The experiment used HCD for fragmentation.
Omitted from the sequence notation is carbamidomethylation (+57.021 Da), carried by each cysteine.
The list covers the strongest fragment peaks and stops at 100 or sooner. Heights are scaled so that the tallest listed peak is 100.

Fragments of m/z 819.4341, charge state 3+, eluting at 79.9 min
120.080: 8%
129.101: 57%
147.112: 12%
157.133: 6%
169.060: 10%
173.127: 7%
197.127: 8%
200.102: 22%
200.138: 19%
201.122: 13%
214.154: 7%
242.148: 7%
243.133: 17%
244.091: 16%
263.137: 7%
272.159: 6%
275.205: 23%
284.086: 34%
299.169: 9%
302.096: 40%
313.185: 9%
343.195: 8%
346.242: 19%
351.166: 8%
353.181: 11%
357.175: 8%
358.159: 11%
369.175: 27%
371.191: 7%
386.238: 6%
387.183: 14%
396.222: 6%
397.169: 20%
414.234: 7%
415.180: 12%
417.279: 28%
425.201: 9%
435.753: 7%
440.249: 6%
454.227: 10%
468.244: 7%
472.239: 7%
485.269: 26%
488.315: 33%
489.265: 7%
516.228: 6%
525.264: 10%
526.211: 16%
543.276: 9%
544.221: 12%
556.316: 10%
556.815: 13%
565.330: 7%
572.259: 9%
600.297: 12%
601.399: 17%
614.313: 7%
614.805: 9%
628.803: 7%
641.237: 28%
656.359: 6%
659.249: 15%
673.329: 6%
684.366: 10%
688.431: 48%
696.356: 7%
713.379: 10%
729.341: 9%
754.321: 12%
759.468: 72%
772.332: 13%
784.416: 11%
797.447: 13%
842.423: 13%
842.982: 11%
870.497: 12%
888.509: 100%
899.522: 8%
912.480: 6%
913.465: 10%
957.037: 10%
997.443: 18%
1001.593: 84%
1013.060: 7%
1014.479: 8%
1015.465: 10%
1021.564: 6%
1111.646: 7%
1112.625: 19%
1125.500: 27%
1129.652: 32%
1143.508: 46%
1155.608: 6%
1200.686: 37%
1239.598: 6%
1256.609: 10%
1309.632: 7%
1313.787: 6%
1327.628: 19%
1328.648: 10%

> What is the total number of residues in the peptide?
23 residues long.

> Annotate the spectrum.
129.101	y1-H2O
147.112	y1
169.060	b2-H2O
173.127	internal SL-CO
200.102	internal AQ
200.138	internal AK
201.122	internal SL
214.154	internal QI-CO
242.148	internal QI
243.133	internal LE
244.091	internal DQ
272.159	internal ASL
275.205	y2
284.086	b3-H2O
302.096	b3
313.185	internal QIA
343.195	internal ASLA
346.242	y3
353.181	internal QLE-H2O
357.175	internal DQI
358.159	internal DLE
371.191	internal QLE
387.183	a4
397.169	b4-H2O
415.180	b4
417.279	y4
435.753	y9-H2O^2
472.239	internal DLKD
485.269	internal LKDQ
488.315	y5
516.228	a5
526.211	b5-H2O
544.221	b5
556.815	y11-NH3^2
565.330	y11^2
572.259	b10^2
601.399	y6
628.803	b11^2
641.237	b6-H2O
659.249	b6
688.431	y7
754.321	b7-H2O
759.468	y8
772.332	b7
842.982	y16^2
870.497	y9-H2O
888.509	y9
899.522	y17^2
957.037	y18^2
997.443	b9-H2O
1001.593	y10
1021.564	y19^2
1111.646	y11-H2O
1112.625	y11-NH3
1125.500	b10-H2O
1129.652	y11
1143.508	b10
1200.686	y12
1309.632	b12-H2O
1327.628	b12

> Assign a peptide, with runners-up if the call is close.
#1 EGDLEDLKDQIAQLEASLAAAKK, confident, 99%

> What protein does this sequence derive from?
Lamin-B1 (LMNB1, P20700), residues 160 to 182.